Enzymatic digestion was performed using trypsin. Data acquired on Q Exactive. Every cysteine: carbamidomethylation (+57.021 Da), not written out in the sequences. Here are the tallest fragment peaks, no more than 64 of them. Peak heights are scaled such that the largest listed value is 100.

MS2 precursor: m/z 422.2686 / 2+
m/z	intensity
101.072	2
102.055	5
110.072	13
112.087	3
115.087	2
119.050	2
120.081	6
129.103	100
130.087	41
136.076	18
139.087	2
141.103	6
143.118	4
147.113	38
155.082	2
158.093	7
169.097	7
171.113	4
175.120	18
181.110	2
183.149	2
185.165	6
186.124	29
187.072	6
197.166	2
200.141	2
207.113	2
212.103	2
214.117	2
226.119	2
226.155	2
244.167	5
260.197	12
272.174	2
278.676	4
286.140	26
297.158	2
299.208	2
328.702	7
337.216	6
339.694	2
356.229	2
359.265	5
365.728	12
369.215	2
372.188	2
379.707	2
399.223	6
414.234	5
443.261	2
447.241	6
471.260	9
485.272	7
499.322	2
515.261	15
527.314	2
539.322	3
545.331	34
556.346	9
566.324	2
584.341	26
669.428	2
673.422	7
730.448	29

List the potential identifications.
{"LGKGEVIK": "very strong, 99%"}

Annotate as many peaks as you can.
imm. E = 102.055 | y1-H2O = 129.103 | y1-NH3 = 130.087 | a2 = 143.118 | y1 = 147.113 | b2 = 171.113 | int. GK = 186.124 | int. GE = 187.072 | y2 = 260.197 | int. GEV = 286.140 | b3 = 299.208 | y6-NH3²⁺ = 328.702 | y6²⁺ = 337.216 | b4 = 356.229 | y3 = 359.265 | y7²⁺ = 365.728 | int. GKGE = 372.188 | int. GEVI = 399.223 | int. KGEV = 414.234 | b5 = 485.272 | y5-H2O = 527.314 | y5 = 545.331 | a6 = 556.346 | b6 = 584.341 | y6 = 673.422 | y7 = 730.448